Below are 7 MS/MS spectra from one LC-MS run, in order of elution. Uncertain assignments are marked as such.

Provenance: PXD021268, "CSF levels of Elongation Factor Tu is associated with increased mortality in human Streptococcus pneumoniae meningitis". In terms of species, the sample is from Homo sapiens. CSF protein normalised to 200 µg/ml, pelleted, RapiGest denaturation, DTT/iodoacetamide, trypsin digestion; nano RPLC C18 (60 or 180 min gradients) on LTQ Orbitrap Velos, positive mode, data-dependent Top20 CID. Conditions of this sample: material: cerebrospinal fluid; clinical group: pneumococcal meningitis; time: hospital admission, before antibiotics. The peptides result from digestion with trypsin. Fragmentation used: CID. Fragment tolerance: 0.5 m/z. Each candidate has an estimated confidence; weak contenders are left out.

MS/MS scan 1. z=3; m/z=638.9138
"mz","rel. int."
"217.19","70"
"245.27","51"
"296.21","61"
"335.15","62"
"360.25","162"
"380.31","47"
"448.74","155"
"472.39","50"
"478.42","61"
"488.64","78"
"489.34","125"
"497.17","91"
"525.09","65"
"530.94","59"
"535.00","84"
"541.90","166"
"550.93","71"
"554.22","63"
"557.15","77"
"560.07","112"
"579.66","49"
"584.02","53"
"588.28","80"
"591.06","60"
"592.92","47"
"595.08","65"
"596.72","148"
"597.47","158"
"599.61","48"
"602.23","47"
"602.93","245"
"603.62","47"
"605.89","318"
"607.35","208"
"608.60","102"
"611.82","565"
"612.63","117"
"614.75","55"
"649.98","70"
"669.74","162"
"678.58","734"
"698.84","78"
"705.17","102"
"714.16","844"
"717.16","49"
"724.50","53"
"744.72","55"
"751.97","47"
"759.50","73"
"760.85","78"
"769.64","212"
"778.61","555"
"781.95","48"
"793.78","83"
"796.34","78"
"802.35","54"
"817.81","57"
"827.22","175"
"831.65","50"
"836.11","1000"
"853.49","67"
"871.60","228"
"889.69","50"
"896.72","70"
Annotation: y3 (335.15), y4 (472.39), y7 (759.50), y8 2+ (448.74), y10 2+ (541.90), y12 2+ (649.98), y13 2+ (678.58), y14 2+ (714.16), y15 2+ (778.61), y16 2+ (836.11), y17 2+ (871.60), b2 (245.27), b3 (360.25), b4 (489.34), b5 (560.07), y11-H2O 2+ (597.47), y15-H2O 2+ (769.64), a2 (217.19)
Best match: [Delta:H(2)C(2)]-M[Oxidation]ADEAGSEADHEGTHSTK
Chance of being right: 90%
From protein: Fibrinogen alpha chain (FGA, P02671)
Species: Homo sapiens

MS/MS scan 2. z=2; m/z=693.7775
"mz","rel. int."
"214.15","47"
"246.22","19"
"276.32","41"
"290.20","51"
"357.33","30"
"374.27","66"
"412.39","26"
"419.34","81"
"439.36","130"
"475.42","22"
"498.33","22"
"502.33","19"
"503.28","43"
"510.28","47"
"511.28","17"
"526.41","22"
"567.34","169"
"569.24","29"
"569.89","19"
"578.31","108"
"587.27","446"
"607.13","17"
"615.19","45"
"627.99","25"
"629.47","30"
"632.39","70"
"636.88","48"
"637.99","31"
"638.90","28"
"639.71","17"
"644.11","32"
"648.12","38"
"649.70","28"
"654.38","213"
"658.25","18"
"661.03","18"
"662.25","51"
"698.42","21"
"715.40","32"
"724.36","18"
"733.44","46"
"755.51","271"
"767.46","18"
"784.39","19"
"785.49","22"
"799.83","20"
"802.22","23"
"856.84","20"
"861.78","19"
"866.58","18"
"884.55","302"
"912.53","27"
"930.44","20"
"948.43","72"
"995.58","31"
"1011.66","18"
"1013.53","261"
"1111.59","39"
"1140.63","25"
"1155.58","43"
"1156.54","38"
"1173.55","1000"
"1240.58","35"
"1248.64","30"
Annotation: y2 (276.32), y3 (439.36), y4 (510.28), y5 (567.34), y6 (654.38), y7 (755.51), y8 (884.55), y9 (1013.53), y10 (1173.55), y10 2+ (587.27), y11 2+ (636.88), b2 (214.15), b3 (374.27), b4 (503.28), b5 (632.39), b6 (733.44), b9 (948.43), b10 (1111.59), b11 (1240.58), y9-H2O (995.58), y10-H2O (1155.58), y10-H2O 2+ (578.31), b6-H2O (715.40), b9-H2O (930.44), a4 (475.42), y4 isotope (511.28)
Best match: [Carbamidomethyl]-GVC[Carbamidomethyl]EETSGAYEK
Chance of being right: 60%

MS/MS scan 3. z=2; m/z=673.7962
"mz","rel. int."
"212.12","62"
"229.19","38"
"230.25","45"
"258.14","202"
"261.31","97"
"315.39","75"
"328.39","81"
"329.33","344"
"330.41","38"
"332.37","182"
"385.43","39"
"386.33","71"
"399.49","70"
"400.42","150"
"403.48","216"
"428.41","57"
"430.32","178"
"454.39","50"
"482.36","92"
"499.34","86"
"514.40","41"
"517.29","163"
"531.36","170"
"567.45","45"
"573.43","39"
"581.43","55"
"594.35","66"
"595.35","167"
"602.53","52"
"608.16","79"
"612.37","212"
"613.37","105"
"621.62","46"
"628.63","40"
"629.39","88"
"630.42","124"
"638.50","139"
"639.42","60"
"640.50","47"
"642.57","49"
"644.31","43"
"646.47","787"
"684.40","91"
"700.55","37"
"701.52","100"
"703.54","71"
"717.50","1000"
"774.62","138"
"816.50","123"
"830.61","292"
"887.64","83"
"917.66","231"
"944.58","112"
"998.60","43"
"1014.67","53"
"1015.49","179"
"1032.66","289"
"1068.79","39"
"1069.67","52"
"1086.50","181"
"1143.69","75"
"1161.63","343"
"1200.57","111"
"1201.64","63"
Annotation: y2 (261.31), y3 (332.37), y4 (403.48), y5 (531.36), y6 (646.47), y7 (717.50), y8 (830.61), y9 (917.66), y10 (1032.66), y11 (1161.63), y11 2+ (581.43), b4 (430.32), b5 (517.29), b6 (630.42), b7 (701.52), b8 (816.50), b9 (944.58), b10 (1015.49), b11 (1086.50), b12 (1200.57), y4-H2O (385.43), y4-NH3 (386.33), y5-NH3 (514.40), y6-NH3 (629.39), y7-NH3 (700.55), y10-H2O (1014.67), y11-H2O (1143.69), b5-H2O (499.34), b6-H2O (612.37), b10-NH3 (998.60), b11-NH3 (1069.67), b6-H2O isotope (613.37), b12 isotope (1201.64)
Best match: [Carbamidomethyl]-GAEDSLADQAANK
Chance of being right: 75%

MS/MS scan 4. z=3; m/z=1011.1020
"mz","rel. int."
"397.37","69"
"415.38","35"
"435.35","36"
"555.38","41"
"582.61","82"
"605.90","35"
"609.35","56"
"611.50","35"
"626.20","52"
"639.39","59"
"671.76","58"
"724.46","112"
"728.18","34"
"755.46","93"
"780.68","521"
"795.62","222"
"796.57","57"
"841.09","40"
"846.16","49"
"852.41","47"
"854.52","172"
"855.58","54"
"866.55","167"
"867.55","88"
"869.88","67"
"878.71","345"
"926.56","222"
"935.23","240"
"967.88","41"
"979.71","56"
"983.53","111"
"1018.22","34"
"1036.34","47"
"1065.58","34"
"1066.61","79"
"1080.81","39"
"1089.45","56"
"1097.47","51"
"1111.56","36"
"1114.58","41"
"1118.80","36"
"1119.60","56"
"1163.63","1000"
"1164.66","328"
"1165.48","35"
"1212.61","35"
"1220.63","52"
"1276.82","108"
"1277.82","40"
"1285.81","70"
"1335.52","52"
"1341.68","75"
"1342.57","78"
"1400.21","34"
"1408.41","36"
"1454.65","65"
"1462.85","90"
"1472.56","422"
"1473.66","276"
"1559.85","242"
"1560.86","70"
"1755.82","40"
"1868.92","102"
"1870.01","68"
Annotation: y5 (609.35), y6 (724.46), y7 (795.62), y8 (866.55), y9 (979.71), y10 (1066.61), y11 (1163.63), y11 2+ (582.61), y12 (1276.82), y14 (1462.85), y15 (1559.85), y15 2+ (780.68), y16 2+ (846.16), b4 (555.38), b6 (755.46), b7 (854.52), b9 (1097.47), b10 (1212.61), b11 (1341.68), b12 (1472.56), b15 (1755.82), b15 2+ (878.71), b16 (1868.92), b16 2+ (935.23), b23 2+ (1285.81), b12-H2O (1454.65), b18-H2O 2+ (1018.22), b8 or b17 2+ (983.53), y7 isotope (796.57), b7 isotope (855.58), y8 isotope (867.55), y11 isotope (1164.66), y12 isotope (1277.82), b11 isotope (1342.57), b12 isotope (1473.66), y15 isotope (1560.86), b16 isotope (1870.01)
Best match: [Carbamidomethyl]-SHC[Carbamidomethyl]IAEVENDEMPADLPSLAADFVESK
Chance of being right: 45%
Alternative assignments: SH[Carbamidomethyl]C[Carbamidomethyl]IAEVENDEMPADLPSLAADFVESK (30%)

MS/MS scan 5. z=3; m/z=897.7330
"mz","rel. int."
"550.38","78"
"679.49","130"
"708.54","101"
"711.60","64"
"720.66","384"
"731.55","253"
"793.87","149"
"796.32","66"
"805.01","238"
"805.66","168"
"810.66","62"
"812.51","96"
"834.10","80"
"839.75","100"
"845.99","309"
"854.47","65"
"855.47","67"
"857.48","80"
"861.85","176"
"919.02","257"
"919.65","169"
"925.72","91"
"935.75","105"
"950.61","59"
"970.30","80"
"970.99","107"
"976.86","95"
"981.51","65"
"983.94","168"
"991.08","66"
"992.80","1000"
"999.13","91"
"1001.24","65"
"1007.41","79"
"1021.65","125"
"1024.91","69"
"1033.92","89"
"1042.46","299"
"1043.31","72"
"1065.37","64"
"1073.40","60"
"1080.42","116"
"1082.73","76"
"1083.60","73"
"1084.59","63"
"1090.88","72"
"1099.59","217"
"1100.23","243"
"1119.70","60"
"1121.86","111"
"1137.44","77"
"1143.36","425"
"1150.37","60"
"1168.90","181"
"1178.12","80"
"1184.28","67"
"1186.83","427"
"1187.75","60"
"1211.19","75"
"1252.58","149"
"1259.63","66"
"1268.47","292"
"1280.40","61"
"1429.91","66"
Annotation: no ion series assigned
Best match: no reliable match

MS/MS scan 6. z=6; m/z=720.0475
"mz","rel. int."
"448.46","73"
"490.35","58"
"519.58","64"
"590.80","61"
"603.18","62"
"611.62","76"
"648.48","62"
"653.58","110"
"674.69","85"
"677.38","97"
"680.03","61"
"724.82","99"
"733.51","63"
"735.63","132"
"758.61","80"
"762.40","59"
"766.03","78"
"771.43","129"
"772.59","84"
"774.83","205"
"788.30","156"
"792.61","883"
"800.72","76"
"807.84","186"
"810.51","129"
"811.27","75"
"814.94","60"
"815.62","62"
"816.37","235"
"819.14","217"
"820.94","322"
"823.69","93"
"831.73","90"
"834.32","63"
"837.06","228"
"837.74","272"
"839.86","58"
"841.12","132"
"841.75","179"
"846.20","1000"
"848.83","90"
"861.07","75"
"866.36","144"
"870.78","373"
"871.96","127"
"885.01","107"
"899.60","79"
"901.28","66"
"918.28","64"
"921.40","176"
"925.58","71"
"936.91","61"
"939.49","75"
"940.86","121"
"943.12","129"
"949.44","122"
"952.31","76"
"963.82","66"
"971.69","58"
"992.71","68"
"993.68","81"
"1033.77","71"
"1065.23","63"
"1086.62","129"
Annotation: no ion series assigned
Best match: no confident match

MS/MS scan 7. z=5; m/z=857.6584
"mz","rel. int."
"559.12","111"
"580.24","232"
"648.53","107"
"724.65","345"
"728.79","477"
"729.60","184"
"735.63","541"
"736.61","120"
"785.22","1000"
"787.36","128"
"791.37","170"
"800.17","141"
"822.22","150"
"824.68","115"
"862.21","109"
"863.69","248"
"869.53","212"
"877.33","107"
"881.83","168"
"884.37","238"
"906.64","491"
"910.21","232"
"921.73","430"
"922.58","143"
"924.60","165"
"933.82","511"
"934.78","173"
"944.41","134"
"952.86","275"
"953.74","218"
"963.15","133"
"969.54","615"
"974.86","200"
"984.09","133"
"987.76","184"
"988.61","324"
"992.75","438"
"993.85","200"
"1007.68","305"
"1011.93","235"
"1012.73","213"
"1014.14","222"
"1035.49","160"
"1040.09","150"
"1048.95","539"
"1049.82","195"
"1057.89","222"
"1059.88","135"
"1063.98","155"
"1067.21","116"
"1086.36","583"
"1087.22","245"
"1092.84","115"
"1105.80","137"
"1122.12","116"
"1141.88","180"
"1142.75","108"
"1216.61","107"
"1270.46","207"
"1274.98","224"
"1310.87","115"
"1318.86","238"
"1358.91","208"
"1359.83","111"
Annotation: y6 (648.53), y7 (735.63), y9 (921.73), y10 (992.75), y11 (1105.80), y17 2+ (884.37), y18 2+ (952.86), y21 2+ (1086.36), y21 3+ (724.65), y24 2+ (1274.98), y26 2+ (1358.91), y26 3+ (906.64), b7 (863.69), b12 (1318.86), b13 2+ (728.79), b14 2+ (785.22), b17 2+ (933.82), b19 2+ (1057.89), b21 2+ (1141.88), y7 isotope (736.61), y9 isotope (922.58), y10 isotope (993.85)
Best match: [Delta:H(2)C(2)]-LLSHC[Carbamidomethyl]LLVTLAAHLPAEFTPAVHASLDKFLASVSTVLTSK
Chance of being right: 45%